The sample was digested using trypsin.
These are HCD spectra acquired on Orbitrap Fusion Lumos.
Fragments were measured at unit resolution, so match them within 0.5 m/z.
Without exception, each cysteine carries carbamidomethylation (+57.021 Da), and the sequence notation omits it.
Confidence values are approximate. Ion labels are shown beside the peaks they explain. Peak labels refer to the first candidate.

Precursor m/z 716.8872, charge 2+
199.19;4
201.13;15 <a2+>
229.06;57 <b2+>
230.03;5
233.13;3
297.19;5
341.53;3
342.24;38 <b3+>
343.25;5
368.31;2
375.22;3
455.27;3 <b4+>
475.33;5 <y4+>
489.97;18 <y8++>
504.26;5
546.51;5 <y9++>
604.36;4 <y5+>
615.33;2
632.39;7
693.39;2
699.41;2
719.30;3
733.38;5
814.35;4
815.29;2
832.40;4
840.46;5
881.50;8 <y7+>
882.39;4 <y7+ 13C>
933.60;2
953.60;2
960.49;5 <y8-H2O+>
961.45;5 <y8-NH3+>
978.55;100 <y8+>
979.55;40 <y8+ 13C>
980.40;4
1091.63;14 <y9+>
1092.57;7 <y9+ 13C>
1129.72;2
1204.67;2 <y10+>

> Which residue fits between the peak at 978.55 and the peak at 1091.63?
gap=113.08; residue=leucine or isoleucine (L/I); residue mass=113.08

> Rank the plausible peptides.
DLLLPYNEQTVK
P(correct): 0.99

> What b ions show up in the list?
b2, b3 and b4.

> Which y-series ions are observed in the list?
y4, y5, y7, y8, y9 and y10.

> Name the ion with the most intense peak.
The peak at m/z 978.55 is assigned to y8+, which represents the last 8 residues (PYNEQTVK), charge 1+.

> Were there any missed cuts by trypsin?
It has none.